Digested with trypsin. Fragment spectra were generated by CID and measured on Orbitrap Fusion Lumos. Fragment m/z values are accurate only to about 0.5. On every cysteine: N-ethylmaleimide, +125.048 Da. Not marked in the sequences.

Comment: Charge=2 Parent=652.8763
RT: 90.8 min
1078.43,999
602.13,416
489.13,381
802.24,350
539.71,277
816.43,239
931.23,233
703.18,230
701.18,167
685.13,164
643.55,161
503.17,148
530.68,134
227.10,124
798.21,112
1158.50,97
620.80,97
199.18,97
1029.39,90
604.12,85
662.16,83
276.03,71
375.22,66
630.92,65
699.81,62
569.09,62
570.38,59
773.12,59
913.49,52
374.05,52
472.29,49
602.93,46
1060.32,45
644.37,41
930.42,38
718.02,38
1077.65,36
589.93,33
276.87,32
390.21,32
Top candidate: ILFETVLNVEK
Estimated probability: 99%
Modified residues: none
Molecular formula: C61H101N13O18
Explained intensity: 86%
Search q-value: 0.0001
Order not shown by the fragments: none
Ion assignments:
  276.03 y2 +EK
  375.22 y3 +V
  489.13 y4 +N
  602.13 y5 +L
  701.18 y6 +V
  802.24 y7 +T
  931.23 y8 +E
  1078.43 y9 +F
  539.71 y9++
  227.10 b2 +IL
  374.05 b3 +F
  503.17 b4 +E
  604.12 b5 +T
  703.18 b6 +V
  816.43 b7 +L
  930.42 b8 +N
  1029.39 b9 +V
  1158.50 b10 +E
  472.29 y4-NH3
  1060.32 y9-H2O
  530.68 y9-H2O++
  685.13 b6-H2O
  798.21 b7-H2O
  199.18 a2
  643.55 p-H2O++